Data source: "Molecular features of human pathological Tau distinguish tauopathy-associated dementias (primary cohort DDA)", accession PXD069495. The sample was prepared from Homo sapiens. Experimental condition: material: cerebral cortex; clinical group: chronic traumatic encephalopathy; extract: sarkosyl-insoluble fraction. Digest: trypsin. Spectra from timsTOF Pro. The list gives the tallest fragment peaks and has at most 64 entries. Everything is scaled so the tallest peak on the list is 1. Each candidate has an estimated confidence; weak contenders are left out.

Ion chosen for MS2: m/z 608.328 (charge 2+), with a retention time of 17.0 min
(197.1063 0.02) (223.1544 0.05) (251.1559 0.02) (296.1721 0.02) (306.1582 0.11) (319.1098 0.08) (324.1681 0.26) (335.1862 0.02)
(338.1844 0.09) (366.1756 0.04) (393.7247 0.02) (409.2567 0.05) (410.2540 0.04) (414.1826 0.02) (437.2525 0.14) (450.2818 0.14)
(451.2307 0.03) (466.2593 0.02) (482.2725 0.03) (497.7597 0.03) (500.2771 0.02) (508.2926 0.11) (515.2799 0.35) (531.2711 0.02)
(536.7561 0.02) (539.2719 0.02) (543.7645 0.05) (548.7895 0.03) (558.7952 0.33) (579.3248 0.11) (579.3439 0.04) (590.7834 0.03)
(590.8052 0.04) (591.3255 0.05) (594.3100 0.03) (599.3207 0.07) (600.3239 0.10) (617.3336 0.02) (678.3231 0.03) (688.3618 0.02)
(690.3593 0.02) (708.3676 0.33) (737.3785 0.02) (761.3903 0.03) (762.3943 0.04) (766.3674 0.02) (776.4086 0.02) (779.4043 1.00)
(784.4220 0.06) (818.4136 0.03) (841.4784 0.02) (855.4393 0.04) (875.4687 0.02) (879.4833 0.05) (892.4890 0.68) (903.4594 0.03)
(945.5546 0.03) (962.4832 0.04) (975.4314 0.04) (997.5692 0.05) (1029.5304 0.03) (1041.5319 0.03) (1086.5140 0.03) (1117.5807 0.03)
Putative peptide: VSHLAEEFKR
Confidence: firm
Alternative assignments: none found
Share of listed intensity explained: 73% | Bonds covered: 8 of 9 | Organism: Homo sapiens | Neutral mass: 1214.641 Da | Specificity: one end was not made by the enzyme
Matched peaks: 450.2818 (y_3); 579.3248 (y_4); 708.3676 (y_5); 779.4043 (y_6); 892.4890 (y_7); 1029.5304 (y_8); 515.2799 (y_8²⁺); 558.7952 (y_9²⁺); 324.1681 (b_3); 437.2525 (b_4); 508.2926 (b_5); 766.3674 (b_7); 1041.5319 (b_9); 690.3593 (y_5-H2O); 761.3903 (y_6-H2O); 875.4687 (y_7-NH3); 306.1582 (b_3-H2O); 296.1721 (a_3); 409.2567 (a_4); 599.3207 (prec-H2O²⁺); 338.1844 (int. SHL); 451.2307 (int. HLAE)